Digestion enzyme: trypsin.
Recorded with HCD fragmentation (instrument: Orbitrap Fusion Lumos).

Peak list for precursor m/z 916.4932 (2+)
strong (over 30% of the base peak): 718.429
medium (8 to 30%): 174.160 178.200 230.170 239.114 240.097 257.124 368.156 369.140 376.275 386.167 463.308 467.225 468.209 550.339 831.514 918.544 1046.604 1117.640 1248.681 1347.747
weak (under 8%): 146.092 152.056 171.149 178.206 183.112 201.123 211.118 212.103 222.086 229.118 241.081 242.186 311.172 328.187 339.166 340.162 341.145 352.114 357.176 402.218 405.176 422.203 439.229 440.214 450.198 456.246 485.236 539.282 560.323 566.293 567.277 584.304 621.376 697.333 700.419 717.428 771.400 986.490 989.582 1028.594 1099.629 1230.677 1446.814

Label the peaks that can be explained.
y1+ = 376.275; y2+ = 463.308; y3+ = 550.339; y4+ = 621.376; y5+ = 718.429; y6+ = 831.514; y7+ = 918.544; y8+ = 989.582; y9+ = 1046.604; y10+ = 1117.640; y11+ = 1248.681; y12+ = 1347.747; y13+ = 1446.814; b2+ = 257.124; b3+ = 386.167; b4+ = 485.236; b5+ = 584.304; y5-H2O+ = 700.419; y9-H2O+ = 1028.594; y10-H2O+ = 1099.629; y11-H2O+ = 1230.677; b2-H2O+ = 239.114; b2-NH3+ = 240.097; b3-H2O+ = 368.156; b3-NH3+ = 369.140; b4-H2O+ = 467.225; b4-NH3+ = 468.209; b5-H2O+ = 566.293; b5-NH3+ = 567.277; b6-H2O+ = 697.333; internal-SL-H2O = 183.112; internal-SL = 201.123; internal-EV = 229.118; internal-EVV = 328.187; internal-QEV-H2O = 339.166; internal-QEV = 357.176; internal-QEVV = 456.246; intact tag = 230.170

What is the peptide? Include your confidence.
QQEVVMAGASLPASSK(tmt)
Assignment confidence: secure, 99%

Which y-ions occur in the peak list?
y1, y2, y3, y4, y5, y6, y7, y8, y9, y10, y11, y12 and y13.

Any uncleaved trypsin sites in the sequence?
No site was missed.